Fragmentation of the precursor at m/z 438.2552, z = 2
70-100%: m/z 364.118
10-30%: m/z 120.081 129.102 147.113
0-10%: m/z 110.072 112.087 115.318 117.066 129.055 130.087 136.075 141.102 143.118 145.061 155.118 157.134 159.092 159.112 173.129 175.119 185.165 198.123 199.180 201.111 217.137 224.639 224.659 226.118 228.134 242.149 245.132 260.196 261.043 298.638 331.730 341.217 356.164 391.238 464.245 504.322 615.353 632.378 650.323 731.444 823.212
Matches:
1. GSVQLMLK, probability 0.99
PTMs: none | Precursor error: +1.4 ppm | Backbone bonds with an ion: 6 of 7 | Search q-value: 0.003 | Observed mass: 874.496 Da | Peptide ends: one end was not made by the enzyme
Annotation: 117.066 -> a2; 129.102 -> y1-H2O; 130.087 -> y1-NH3; 145.061 -> b2; 147.113 -> y1; 226.118 -> b3-H2O; 260.196 -> y2; 341.217 -> VQL internal; 391.238 -> y3; 504.322 -> y4; 615.353 -> y5-NH3; 632.378 -> y5; 731.444 -> y6

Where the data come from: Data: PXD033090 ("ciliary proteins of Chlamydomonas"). The sample originates from Chlamydomonas reinhardtii. The sample: strain: 21gr (CC-1690, mt+); genotype: wild type; material: cilia. Digestion protease: trypsin. MS/MS on Q Exactive HF, fragmentation by HCD.